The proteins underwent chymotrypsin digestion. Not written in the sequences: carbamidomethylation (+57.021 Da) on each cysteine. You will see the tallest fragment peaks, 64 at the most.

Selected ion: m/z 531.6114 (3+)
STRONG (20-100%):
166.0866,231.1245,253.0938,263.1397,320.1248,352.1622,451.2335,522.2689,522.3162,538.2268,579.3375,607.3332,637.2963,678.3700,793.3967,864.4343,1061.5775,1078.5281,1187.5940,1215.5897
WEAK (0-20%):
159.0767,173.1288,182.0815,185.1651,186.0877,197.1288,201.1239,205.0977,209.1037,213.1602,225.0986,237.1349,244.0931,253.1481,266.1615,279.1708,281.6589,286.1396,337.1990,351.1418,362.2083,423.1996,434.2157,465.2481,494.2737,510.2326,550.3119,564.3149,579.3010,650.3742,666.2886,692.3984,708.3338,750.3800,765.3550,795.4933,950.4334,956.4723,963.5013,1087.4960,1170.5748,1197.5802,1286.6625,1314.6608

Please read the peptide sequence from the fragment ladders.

The 3+ precursor at m/z 531.6114 corresponds to a neutral mass of 1591.812 Da.

b ladder (N-terminus first), start = proton (1.007):
b2 266.1615: +265.1542 = possibly H + K (order not shown)
b3 337.1990: +71.0375 = A
b5 550.3119: +213.1129 = possibly G + R, or N + V (order not shown)
b6 607.3332: +57.0213 = G
b7 678.3700: +71.0368 = A
b8 793.3967: +115.0267 = D
b9 864.4343: +71.0376 = A
b10 963.5013: +99.0670 = V
b11 1078.5281: +115.0268 = D
b12 1215.5897: +137.0616 = H
b13 1314.6608: +99.0711 = V
Gap between the last b ion and the whole peptide (MH+, less water): 260.15 = possibly F + L/I (order not shown)

Sequence with mass gaps: {265.1542}A{213.1129}GADAVDHV{260.15}.

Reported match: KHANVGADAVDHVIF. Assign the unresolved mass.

Gap 265.1542 -> KH (265.154)
Gap 213.1129 -> NV (213.111)
Gap 260.15 -> IF (260.152)
The peptide's calculated mass is 1591.811 Da.

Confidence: 0.99
Fragment annotation: y1 (166.0866) | int GAD (244.0931) | b2 (266.1615) | y2 (279.1708) | int DAV (286.1396) | b3 (337.1990) | int VDH (352.1622) | int AVDH (423.1996) | b4-NH3 (434.2157) | int VDHV (451.2335) | int DHVI (465.2481) | a5 (522.3162) | b5 (550.3119) | a6 (579.3375) | b6 (607.3332) | a7 (650.3742) | b7 (678.3700) | b8 (793.3967) | b9 (864.4343) | b10 (963.5013) | b11 (1078.5281) | a12 (1187.5940) | b12-H2O (1197.5802) | b12 (1215.5897) | a13 (1286.6625) | b13 (1314.6608)